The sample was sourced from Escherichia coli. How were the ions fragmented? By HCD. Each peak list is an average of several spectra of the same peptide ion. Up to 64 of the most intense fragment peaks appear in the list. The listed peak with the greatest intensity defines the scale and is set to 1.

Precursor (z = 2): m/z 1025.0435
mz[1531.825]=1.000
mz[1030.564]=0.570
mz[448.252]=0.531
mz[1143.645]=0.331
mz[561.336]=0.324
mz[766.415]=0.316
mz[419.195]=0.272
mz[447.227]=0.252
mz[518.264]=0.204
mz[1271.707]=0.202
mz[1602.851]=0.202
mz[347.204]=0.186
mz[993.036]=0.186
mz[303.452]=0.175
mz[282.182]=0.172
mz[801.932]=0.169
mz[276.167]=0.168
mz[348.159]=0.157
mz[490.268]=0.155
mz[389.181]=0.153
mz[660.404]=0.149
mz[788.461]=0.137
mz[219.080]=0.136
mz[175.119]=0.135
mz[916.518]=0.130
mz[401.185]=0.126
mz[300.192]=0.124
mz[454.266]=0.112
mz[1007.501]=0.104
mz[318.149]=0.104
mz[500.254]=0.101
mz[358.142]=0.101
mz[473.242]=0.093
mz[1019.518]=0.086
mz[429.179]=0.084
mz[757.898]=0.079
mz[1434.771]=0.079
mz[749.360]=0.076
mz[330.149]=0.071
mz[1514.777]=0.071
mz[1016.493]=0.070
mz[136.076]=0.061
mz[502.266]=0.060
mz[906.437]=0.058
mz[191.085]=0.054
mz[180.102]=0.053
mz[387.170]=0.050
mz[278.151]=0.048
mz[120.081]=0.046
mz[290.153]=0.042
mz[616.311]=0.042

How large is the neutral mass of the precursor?
The expression (m/z − 1.00728) × 2 evaluates to 2048.072 Da.

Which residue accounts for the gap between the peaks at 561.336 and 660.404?
The distance between the peaks is 99.068, which fits the residue mass of valine (V), 99.068.

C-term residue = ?
Arginine, written R.

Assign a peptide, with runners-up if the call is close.
VSLM(+15.99)APYQINQQVITATR
Probability correct: 99%
Close rivals: none in contention

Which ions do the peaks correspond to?
1531.825 -> y13+; 1030.564 -> y9+; 448.252 -> y4+; 1143.645 -> y10+; 561.336 -> y5+; 766.415 -> y13++; 419.195 -> int SLM(+15.99)A; 447.227 -> b4+; 518.264 -> b5+; 1271.707 -> y11+; 1602.851 -> y14+; 347.204 -> y3+; 993.036 -> precursor-CH4SO++; 282.182 -> b3-H2O+; 801.932 -> y14++; 276.167 -> y2+; 348.159 -> int SLM(+15.99); 490.268 -> a5+; 389.181 -> int PYQ; 660.404 -> y6+; 788.461 -> y7+; 219.080 -> int M(+15.99)A; 175.119 -> y1+; 916.518 -> y8+; 300.192 -> b3+; 454.266 -> b5-CH4SO+; 500.254 -> b5-H2O+; 1019.518 -> b9+; 757.898 -> y13-NH3++; 1434.771 -> y12+; 330.149 -> int SLM(+15.99)-H2O; 136.076 -> Imm-Y; 502.266 -> int PYQI; 906.437 -> b8+; 191.085 -> int M(+15.99)A-CO; 616.311 -> int PYQIN